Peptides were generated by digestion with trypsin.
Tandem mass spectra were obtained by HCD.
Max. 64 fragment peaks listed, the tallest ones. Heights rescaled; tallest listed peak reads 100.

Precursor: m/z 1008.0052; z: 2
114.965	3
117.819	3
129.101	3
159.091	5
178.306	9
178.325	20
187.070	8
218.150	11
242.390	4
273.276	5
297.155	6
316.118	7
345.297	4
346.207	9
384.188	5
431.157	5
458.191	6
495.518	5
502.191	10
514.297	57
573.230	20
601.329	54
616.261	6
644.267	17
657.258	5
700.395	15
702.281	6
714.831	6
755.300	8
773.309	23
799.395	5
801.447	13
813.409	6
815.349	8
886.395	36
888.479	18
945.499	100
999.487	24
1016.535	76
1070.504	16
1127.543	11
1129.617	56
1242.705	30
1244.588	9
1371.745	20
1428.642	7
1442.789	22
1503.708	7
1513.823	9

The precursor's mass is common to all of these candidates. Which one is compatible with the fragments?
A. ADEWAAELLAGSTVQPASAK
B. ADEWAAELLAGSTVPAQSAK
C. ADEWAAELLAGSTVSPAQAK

The answer is ADEWAAELLAGSTVSPAQAK, option C.

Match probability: 0.99
Ion assignments: 129.101 = y1-H2O | 159.091 = imm W | 187.070 = b2 | 218.150 = y2 | 297.155 = PAQ internal | 316.118 = b3 | 346.207 = y3 | 384.188 = SPAQ internal | 431.157 = DEW internal | 502.191 = b4 | 514.297 = y5 | 573.230 = b5 | 601.329 = y6 | 644.267 = b6 | 700.395 = y7 | 755.300 = b7-H2O | 773.309 = b7 | 801.447 = y8 | 886.395 = b8 | 888.479 = y9 | 945.499 = y10 | 999.487 = b9 | 1016.535 = y11 | 1070.504 = b10 | 1127.543 = b11 | 1129.617 = y12 | 1242.705 = y13 | 1371.745 = y14 | 1442.789 = y15 | 1513.823 = y16